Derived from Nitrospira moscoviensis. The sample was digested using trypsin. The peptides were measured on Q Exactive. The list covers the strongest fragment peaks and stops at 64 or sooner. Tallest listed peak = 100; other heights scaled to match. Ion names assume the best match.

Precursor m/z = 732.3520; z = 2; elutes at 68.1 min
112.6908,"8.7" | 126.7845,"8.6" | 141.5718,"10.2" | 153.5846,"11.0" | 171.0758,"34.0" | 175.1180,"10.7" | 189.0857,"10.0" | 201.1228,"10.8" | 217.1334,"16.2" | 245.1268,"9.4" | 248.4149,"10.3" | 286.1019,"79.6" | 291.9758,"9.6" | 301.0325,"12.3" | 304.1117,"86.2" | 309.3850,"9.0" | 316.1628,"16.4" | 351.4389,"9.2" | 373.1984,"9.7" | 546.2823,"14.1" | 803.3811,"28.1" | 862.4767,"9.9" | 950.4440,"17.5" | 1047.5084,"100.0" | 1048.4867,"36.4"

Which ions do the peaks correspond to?
175.12 (y(1)); 546.28 (y(4)); 950.44 (y(8)); 1047.51 (y(9)); 189.09 (b(2)); 304.11 (b(3)); 803.38 (b(8)); 171.08 (b(2)-H2O); 286.10 (b(3)-H2O); 217.13 (int PF-CO); 245.13 (int PF); 316.16 (int PFA)

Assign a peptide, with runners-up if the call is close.
STDLPFAADELER
P(correct): 0.99

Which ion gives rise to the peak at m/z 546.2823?
That's y(4) at m/z 546.2823, in other words the last 4 residues (ELER), charge 1+.

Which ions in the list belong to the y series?
y1, y4, y8 and y9.

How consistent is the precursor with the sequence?
From the calculated m/z, 732.3543, an error of -3.1 ppm follows.

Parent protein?
Proteasome-associated ATPase (arc, A0A0K2GG68), residues 437 to 449.